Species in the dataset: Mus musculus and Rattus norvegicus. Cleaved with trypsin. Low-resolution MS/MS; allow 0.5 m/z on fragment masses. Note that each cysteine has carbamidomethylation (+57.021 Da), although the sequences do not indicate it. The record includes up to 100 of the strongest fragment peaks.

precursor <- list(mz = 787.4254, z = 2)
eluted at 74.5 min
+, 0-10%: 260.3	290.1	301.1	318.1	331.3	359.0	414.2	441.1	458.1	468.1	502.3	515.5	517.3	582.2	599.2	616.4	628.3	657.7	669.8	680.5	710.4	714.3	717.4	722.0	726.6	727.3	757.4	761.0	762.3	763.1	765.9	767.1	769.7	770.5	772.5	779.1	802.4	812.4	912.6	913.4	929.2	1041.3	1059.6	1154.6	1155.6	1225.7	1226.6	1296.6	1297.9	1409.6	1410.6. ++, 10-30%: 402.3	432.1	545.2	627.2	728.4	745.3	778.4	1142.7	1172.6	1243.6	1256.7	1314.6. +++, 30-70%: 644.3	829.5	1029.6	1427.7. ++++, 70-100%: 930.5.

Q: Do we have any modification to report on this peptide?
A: Negative.

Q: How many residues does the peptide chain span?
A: Peptide length = 14 residues.

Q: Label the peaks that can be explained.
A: y2 (260.3) | b2 (318.1) | y3 (331.3) | y4 (402.3) | b3 (432.1) | a4 (517.3) | b4 (545.2) | a5 (616.4) | b5-NH3 (627.2) | b5-NH3 M+1 (628.3) | b5 or y6 (644.3) | b6-H2O (727.3) | b6-NH3 (728.4) | b6 (745.3) | y7 (772.5) | p-H2O^2+ (778.4) | y8 (829.5) | y9 (930.5) | y10 (1029.6) | b9 (1059.6) | y11 (1142.7) | b10-H2O (1154.6) | b10-NH3 (1155.6) | b10 (1172.6) | b11-NH3 (1226.6) | b11 (1243.6) | y12 (1256.7) | b12-H2O (1296.6) | b12 (1314.6) | b13-H2O (1409.6) | b13-NH3 (1410.6) | b13 (1427.7)

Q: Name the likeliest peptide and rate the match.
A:
* MWNLVTGQEIAALK (very strong)

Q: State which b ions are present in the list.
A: b2, b3, b4, b6, b9, b10, b11, b12 and b13.

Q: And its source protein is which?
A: Kinesin-like protein KIF21B (Kif21b, Q9QXL1, Mus musculus), residues 1334 to 1347 (shared; other genes: 1).

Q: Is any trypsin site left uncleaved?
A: No missed sites.